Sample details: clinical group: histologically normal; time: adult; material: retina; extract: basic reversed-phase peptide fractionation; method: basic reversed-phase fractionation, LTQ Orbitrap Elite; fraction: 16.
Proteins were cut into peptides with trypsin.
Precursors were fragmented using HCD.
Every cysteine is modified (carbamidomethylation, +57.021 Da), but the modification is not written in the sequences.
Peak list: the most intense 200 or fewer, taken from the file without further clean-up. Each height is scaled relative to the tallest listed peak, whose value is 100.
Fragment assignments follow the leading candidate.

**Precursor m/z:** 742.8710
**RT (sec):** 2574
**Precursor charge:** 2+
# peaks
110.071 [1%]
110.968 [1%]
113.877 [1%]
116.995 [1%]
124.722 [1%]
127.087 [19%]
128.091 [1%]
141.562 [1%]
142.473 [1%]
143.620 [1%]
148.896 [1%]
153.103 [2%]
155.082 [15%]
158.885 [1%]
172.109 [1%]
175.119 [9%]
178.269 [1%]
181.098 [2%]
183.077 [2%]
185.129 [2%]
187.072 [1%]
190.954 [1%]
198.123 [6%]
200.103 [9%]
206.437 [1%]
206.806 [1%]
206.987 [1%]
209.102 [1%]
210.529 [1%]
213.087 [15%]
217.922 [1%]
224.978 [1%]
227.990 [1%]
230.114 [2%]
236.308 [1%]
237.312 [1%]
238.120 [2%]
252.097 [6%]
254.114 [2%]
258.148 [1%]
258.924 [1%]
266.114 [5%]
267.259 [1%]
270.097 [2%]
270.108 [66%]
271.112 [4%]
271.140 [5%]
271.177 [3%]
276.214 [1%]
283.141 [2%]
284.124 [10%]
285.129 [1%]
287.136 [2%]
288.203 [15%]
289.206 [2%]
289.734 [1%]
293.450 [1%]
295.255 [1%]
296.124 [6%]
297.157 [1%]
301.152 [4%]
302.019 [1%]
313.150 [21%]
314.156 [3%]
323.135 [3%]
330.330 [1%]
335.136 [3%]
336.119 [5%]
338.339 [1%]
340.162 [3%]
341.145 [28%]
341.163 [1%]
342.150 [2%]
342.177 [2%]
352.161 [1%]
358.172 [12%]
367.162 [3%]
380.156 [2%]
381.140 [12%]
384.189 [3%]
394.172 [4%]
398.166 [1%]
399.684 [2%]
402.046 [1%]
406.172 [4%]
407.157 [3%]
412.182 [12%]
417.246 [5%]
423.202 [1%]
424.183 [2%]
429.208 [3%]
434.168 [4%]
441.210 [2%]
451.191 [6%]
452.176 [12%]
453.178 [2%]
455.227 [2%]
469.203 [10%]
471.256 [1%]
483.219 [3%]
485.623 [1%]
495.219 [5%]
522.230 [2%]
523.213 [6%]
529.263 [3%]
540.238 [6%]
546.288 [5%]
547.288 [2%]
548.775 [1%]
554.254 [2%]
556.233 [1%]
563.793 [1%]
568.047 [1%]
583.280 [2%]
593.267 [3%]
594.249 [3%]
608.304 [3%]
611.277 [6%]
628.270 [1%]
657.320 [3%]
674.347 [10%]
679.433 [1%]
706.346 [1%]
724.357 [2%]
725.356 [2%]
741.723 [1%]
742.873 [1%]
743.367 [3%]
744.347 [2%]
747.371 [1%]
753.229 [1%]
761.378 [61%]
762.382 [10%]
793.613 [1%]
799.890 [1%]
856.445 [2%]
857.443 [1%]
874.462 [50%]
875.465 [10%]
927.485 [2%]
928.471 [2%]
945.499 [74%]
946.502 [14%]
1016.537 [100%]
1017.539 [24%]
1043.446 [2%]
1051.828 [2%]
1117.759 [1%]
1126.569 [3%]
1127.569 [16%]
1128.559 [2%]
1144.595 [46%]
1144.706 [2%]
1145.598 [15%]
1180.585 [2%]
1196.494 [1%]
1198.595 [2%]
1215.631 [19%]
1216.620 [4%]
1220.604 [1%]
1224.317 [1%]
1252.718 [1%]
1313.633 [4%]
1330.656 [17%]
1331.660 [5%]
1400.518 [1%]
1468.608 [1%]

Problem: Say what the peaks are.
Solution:
  1016.537 y9
  945.499 y8
  270.108 b3
  761.378 y6
  874.462 y7
  1144.595 y10
  341.145 b4
  1017.539 y9 iso1
  313.150 a4
  1215.631 y11
  127.087 a2
  1330.656 y12
  1127.569 y10-NH3
  155.082 b2
  288.203 y2
  213.087 PD internal
  1145.598 y10 iso1
  946.502 y8 iso1
  452.176 b5-NH3
  412.182 PDAQ internal
  469.203 b5
  674.347 y5
  875.465 y7 iso1
  284.124 PDA internal
  762.382 y6 iso1
  175.119 y1
  200.103 AQ internal
  451.191 b5-H2O
  252.097 b3-H2O
  523.213 b6-NH3
  611.277 b7
  540.238 b6
  546.288 y4
  1331.660 y12 iso1
  271.140 AQA internal
  417.246 y3
  1313.633 y12-NH3
  271.112 b3 iso1
  271.177 y2-NH3
  593.267 b7-H2O
  529.263 y4-NH3
  323.135 b4-H2O
  594.249 b7-NH3
  314.156 a4 iso1
  483.219 PDAQA internal
  657.320 y5-NH3
  342.177 AQAA internal
  1198.595 y11-NH3
  441.210 a5
  856.445 y7-H2O
  453.178 b5-NH3 iso1
  342.150 b4 iso1
  927.485 y8-H2O
  547.288 y4 iso1
  583.280 a7
  724.357 b8
  289.206 y2 iso1
  522.230 b6-H2O
  928.471 y8-NH3
  185.129 AI internal
  554.254 PDAQAA internal
  563.793 y10-H2O²⁺
  187.072 DA internal
  706.346 b8-H2O
  742.873 precursor²⁺
  857.443 y7-H2O iso1
  128.091 a2 iso1
  285.129 PDA internal iso1
  172.109 AQ-CO internal

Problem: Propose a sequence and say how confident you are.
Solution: GPDAQAAISQEELR
Chance of being right: 99%

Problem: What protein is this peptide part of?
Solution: Visual system homeobox 2 (VSX2, P58304), residues 289 to 302.

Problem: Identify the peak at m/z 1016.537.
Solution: The ion y9 gives the peak at m/z 1016.537; it corresponds to the last 9 residues (AAISQEELR), charge 1+.

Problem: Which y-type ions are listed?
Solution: y1, y2, y3, y4, y5, y6, y7, y8, y9, y10, y11 and y12.